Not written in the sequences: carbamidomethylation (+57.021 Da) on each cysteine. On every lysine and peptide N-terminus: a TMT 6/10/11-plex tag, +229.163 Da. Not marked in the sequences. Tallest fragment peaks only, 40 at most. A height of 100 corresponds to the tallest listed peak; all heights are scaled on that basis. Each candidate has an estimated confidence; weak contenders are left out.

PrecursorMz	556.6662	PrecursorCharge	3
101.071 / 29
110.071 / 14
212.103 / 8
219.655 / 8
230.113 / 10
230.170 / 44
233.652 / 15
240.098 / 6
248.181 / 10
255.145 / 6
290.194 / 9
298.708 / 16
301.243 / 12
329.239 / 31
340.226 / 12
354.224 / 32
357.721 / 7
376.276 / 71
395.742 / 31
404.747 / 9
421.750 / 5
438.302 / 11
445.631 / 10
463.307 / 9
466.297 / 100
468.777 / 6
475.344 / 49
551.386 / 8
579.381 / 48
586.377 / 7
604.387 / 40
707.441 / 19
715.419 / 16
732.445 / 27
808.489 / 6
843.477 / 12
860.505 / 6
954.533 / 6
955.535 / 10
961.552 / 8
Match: VHLQTQQEVK (very high, 99%)
Theoretical neutral mass: 1666.9772 Da; Mass error: -0.3 ppm; Share of listed intensity explained: 88%; Taxon: Rattus norvegicus; Measured neutral mass: 1666.977 Da
What each peak is: 466.297 b2, 376.276 y1, 475.344 y2, 579.381 b3, 230.170 tag ion, 604.387 y3, 354.224 b4(2+), 395.742 b5-18(2+), 329.239 b1, 101.071 immonium Q, 732.445 y4, 707.441 b4, 715.419 y4-17, 233.652 b2(2+), 110.071 immonium H, 843.477 y5-17, 301.243 a1, 438.302 a2, 230.113 internal QT, 290.194 b3(2+), 404.747 b5(2+), 212.103 internal QT-18, 551.386 a3, 961.552 y6, 586.377 y3-18, 357.721 y4-18(2+), 808.489 b5, 860.505 y5, 468.777 b6(2+), 421.750 y5-18(2+)

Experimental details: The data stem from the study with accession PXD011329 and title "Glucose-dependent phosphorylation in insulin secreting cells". Origin (species): Rattus norvegicus. RIPA lysis, TCEP reduction, iodoacetamide alkylation, methanol/chloroform precipitation, trypsin/LysC digestion, TMT10plex labelling and pooling, TiO2 phosphopeptide enrichment; nano RP-LC MS/MS on an LTQ Orbitrap Elite with C18 PepMap columns. Enzyme: trypsin. Mass spectrometer: LTQ Orbitrap Elite.